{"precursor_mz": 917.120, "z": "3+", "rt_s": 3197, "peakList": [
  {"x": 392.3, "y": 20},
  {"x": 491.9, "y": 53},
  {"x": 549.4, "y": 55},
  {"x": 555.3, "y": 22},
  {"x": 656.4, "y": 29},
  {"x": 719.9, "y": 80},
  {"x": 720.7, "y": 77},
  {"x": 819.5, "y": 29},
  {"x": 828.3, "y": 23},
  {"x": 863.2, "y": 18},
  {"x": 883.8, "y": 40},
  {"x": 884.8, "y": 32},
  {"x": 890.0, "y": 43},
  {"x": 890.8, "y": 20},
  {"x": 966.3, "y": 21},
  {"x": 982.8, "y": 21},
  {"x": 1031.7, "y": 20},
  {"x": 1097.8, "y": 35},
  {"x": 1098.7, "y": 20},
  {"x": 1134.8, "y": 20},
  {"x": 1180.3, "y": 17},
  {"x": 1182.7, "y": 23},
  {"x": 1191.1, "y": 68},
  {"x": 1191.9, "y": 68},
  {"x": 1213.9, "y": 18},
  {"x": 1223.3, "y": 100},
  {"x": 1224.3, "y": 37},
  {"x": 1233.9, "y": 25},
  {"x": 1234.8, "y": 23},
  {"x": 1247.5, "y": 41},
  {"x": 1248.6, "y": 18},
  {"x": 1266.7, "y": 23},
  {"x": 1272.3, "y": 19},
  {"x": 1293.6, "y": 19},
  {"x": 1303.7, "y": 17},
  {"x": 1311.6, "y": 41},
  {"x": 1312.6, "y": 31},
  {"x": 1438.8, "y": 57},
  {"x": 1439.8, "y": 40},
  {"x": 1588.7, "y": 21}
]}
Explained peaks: 720.7 = y3, 982.8 = y5, 491.9 = y5^2, 1097.8 = y6, 549.4 = y6^2, 1438.8 = y9, 719.9 = y9^2, 828.3 = y11^2, 966.3 = y13^2, 392.3 = b1, 555.3 = b2, 656.4 = b3, 819.5 = b4, 1182.7 = b7, 1311.6 = b8, 1293.6 = b8-18, 1098.7 = y6 13C, 1312.6 = b8 13C, 1439.8 = y9 13C
Top candidate: [+304.2054]-SYTYM[+15.9949]ESEPEDDVYLK[+304.2054]R
Match probability: 0.99
Mods: an iTRAQ 8-plex tag on the N-terminus, oxidation on M5 and an iTRAQ 8-plex tag on K16 | Elemental formula: C107[13C]14H185N27[15N]2O41S | Monoisotopic mass: 2748.3414 Da | From protein: Large ribosomal subunit protein uL1m (Mrpl1, D3ZFE9) | Residues: 103-119 | Order not shown by the fragments: M5-E6, P9-D11, V13-Y14, L15-R17

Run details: Biological source: Rattus rattus. Sample details: material: INS-1E insulinoma cells; strain: INS-1E. Protein digestion was performed with trypsin. How were the spectra acquired? On LTQ Orbitrap Velos, using CID. Expect fragment mass errors of up to 0.5 m/z.